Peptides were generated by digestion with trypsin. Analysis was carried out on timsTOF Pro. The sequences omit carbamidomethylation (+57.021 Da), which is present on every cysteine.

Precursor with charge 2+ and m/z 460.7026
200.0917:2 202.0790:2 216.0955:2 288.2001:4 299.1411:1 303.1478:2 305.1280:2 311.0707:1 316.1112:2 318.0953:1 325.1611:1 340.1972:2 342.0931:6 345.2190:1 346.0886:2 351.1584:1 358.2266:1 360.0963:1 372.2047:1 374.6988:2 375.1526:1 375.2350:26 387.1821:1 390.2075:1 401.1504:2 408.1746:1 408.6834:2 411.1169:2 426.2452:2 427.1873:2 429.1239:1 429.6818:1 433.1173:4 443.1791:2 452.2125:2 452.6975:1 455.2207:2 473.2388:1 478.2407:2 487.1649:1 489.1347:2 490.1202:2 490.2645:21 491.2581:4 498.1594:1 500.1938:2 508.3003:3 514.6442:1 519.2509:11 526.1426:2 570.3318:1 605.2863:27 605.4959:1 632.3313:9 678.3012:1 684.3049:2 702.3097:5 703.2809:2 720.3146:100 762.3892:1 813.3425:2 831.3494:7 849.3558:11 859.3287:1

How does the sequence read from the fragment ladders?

Neutral mass 919.391 Da (precursor m/z 460.7026, 2+).

Stepping through the y ions from the C-terminus, beginning from water plus a proton (19.018):
y2 288.2001: +269.1823 = a gap consistent with L/I + R
y3 375.2350: +87.0349 = S
y4 490.2645: +115.0295 = D
y5 605.2863: +115.0218 = D
y6 720.3146: +115.0283 = D
y7 849.3558: +129.0412 = E
The gap from the last y ion to the whole peptide (MH+) is 71.04, which corresponds to A

Partial sequence: AEDDDS[269.1823 Da].

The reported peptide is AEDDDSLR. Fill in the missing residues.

The gap of 269.1823 is LR, calculated 269.185.
Its calculated mass is 919.388 Da, and the precursor gives 919.391.

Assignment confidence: 99%
Fragment annotation: 288.2001 -> y2, 375.2350 -> y3, 490.2645 -> y4, 605.2863 -> y5, 303.1478 -> y5++, 720.3146 -> y6, 849.3558 -> y7, 316.1112 -> b3, 473.2388 -> y4-NH3, 702.3097 -> y6-H2O, 703.2809 -> y6-NH3, 831.3494 -> y7-H2O, 318.0953 -> int DDS, 346.0886 -> int DDD, 433.1173 -> int DDDS